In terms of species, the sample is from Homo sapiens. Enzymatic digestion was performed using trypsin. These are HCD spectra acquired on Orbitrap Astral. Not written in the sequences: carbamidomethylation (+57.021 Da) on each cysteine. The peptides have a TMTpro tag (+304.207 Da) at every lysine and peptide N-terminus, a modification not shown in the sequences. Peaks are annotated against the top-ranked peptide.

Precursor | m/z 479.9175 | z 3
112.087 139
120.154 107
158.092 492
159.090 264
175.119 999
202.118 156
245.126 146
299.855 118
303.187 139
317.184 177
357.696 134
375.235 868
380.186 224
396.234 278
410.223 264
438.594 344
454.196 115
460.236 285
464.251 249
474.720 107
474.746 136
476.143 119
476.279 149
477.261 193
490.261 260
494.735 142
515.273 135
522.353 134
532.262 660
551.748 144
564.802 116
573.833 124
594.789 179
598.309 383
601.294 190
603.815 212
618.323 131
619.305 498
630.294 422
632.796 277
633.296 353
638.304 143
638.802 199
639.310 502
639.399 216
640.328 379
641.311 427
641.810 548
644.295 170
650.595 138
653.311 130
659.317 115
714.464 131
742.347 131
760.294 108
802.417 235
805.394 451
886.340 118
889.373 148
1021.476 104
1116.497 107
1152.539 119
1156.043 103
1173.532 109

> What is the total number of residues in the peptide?
It contains 9 residues.

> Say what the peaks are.
175.119 y1 | 375.235 y3 | 490.261 y4 | 619.305 y5 | 477.261 b2 | 317.184 b3++ | 410.223 b4++ | 474.746 b5++ | 532.262 b6++ | 158.092 y1-NH3 | 245.126 y2-NH3 | 601.294 y5-H2O | 802.417 b4-NH3 | 112.087 imm R-NH3 | 159.090 imm W

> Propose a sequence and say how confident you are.
GDRWEDLSR (0.99)

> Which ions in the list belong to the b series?
b2, b3, b4, b5 and b6.

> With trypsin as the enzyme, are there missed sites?
1 missed: after R3.